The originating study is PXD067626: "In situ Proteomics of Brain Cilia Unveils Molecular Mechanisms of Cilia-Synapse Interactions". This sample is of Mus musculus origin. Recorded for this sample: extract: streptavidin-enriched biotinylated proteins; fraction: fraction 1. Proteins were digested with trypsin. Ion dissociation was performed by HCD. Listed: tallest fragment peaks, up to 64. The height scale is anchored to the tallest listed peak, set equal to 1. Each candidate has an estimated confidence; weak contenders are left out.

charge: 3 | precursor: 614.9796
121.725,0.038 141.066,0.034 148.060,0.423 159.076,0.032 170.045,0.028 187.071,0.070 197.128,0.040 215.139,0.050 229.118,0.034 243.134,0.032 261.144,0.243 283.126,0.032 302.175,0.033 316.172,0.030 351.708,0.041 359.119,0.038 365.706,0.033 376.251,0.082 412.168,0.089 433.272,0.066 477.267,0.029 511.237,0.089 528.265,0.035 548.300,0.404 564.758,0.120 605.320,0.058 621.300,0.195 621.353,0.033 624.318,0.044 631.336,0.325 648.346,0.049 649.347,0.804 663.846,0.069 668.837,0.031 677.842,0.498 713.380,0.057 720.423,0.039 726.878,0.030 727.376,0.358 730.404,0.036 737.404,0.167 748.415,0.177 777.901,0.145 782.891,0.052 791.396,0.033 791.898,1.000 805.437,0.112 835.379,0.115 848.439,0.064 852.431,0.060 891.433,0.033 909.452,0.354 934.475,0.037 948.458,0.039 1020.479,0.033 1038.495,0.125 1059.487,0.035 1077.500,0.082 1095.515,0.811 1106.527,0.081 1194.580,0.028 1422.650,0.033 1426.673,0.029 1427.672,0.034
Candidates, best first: not identified